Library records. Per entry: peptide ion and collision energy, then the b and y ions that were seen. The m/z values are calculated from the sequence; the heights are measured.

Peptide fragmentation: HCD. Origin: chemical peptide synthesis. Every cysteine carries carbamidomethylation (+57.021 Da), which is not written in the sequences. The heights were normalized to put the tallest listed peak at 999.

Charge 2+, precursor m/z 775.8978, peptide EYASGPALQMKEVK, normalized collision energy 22
147.113 <230> = y1
246.181 <589> = y2
293.113 <230> = b2
550.810 <186> = y10^2
594.326 <649> = y11^2
629.845 <999> = y12^2
711.376 <231> = y13^2
762.418 <189> = y6
1043.592 <605> = y9
1100.613 <281> = y10
1187.645 <574> = y11
1258.682 <242> = y12

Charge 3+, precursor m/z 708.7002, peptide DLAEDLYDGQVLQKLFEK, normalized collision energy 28
147.113 <63> = y1
229.118 <441> = b2
300.155 <234> = b3
429.198 <38> = b4
595.351 <114> = y10^2
652.864 <51> = y11^2
734.396 <245> = y12^2
790.938 <117> = y13^2
848.451 <439> = y14^2
905.545 <48> = y7
912.973 <379> = y15^2
948.491 <999> = y16^2
1004.614 <39> = y8

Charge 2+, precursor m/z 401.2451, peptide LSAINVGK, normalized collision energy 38
147.113 <654> = y1
201.123 <396> = b2
204.134 <999> = y2
272.160 <330> = b3
303.203 <823> = y3
417.246 <805> = y4
530.330 <311> = y5
601.367 <370> = y6
688.399 <478> = y7

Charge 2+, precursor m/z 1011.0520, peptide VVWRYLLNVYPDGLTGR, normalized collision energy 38
175.119 <166> = y1
199.144 <23> = b2
232.140 <41> = y2
333.188 <38> = y3
503.294 <999> = y5
541.325 <119> = b4
618.321 <18> = y6
659.362 <20> = y12^2
704.388 <14> = b5
715.373 <132> = y7
818.944 <16> = y14^2
878.437 <114> = y8
911.984 <45> = y15^2
930.556 <45> = b7
977.505 <52> = y9
1044.599 <125> = b8
1091.548 <126> = y10
1143.667 <78> = b9
1204.632 <121> = y11
1306.731 <138> = b10
1317.716 <90> = y12
1480.779 <101> = y13
1518.810 <285> = b12

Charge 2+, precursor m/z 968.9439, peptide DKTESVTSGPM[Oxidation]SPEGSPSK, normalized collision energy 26
244.129 <92> = b2
331.198 <730> = y3
418.230 <55> = y4
474.219 <194> = b4
475.251 <279> = y5
561.251 <82> = b5
660.320 <635> = b6
701.346 <371> = y7
761.368 <330> = b7
788.378 <90> = y8
847.383 <78> = y17^2
848.400 <363> = b8
905.421 <257> = b9
911.430 <374> = y18^2
1032.467 <364> = y10
1089.488 <769> = y11
1149.509 <151> = b11
1176.520 <659> = y12
1236.541 <178> = b12
1277.568 <999> = y13
1376.636 <66> = y14
1462.637 <180> = b14
1463.668 <245> = y15
1592.711 <63> = y16
1606.690 <210> = b16